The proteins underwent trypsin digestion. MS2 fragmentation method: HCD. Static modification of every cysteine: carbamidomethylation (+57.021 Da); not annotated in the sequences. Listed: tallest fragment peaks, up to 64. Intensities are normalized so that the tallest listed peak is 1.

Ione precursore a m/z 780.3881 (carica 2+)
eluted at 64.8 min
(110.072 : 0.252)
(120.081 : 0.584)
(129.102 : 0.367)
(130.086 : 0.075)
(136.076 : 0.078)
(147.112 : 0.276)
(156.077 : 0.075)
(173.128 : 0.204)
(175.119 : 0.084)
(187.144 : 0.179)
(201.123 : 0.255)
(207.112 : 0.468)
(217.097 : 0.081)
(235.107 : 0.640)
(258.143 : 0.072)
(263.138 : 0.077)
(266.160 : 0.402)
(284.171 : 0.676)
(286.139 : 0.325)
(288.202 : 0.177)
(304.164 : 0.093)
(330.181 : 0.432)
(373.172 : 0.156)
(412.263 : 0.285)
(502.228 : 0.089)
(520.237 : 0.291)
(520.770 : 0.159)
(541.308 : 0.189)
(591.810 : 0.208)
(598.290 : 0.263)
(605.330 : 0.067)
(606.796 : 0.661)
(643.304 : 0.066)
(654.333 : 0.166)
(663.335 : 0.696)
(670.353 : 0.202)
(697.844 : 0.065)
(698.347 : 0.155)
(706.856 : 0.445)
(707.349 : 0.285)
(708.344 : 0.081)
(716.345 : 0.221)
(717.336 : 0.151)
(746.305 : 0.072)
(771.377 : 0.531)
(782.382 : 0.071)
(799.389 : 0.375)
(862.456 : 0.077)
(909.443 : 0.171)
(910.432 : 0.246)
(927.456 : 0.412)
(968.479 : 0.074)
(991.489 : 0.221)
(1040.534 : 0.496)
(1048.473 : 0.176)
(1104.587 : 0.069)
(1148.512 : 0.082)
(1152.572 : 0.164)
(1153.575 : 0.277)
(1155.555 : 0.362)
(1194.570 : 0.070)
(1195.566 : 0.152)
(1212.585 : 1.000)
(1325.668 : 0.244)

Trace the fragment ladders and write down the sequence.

Precursor m/z 780.3881 at 2+ works out to 1558.762 Da neutral mass.

Reading the y ions from the C-terminus, with water plus a proton (19.018) as the start:
y1 147.112: +128.094 = K
y2 284.171: +137.059 = H
y3 412.263: +128.092 = K
y4 541.308: +129.045 = E
y5 670.353: +129.045 = E
y6 799.389: +129.036 = E
y7 927.456: +128.067 = Q
y8 1040.534: +113.078 = L/I
y9 1155.555: +115.021 = D
y10 1212.585: +57.030 = G
y11 1325.668: +113.083 = L/I
Gap from the last y ion to MH+: 234.10 = possibly A + Y, or F + S, or H + P

Series: b; read from: N-terminus; start: a proton (1.007):
b2 235.107: +234.100 = possibly A + Y, or F + S, or H + P
b(n) 520.237: +285.130 = possibly E + R, or V + W
b(n) 1148.512: +628.275 = an unassigned stretch
Going from the last b ion to the whole peptide (MH+ minus water): 393.25 = an unassigned stretch

Sequence with mass gaps: {234.100}LGDLQEEEKHK. L is written for L/I.

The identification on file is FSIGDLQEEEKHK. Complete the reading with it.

FS weighs 234.100, for the gap of 234.100.
The whole peptide comes to 1558.763 Da, against 1558.762 measured.

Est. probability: 99%
Fragment assignments: imm H 110.072, imm F 120.081, y1-H2O 129.102, y1-NH3 130.086, y1 147.112, internal SI-CO 173.128, internal SI 201.123, a2 207.112, b2-H2O 217.097, b2 235.107, internal EK 258.143, y2-H2O 266.160, y2 284.171, internal IGD 286.139, b3-H2O 330.181, internal SIGD 373.172, y3 412.263, b5-H2O 502.228, b5 520.237, y8^2 520.770, y4 541.308, y10-NH3^2 598.290, y10^2 606.796, y11-H2O^2 654.333, y11^2 663.335, y5 670.353, y12-H2O^2 697.844, y12-NH3^2 698.347, y12^2 706.856, p-H2O^2 771.377, y6 799.389, y7-H2O 909.443, y7-NH3 910.432, y7 927.456, y8 1040.534, b10 1148.512, y9 1155.555, y10-H2O 1194.570, y10-NH3 1195.566, y10 1212.585, y11 1325.668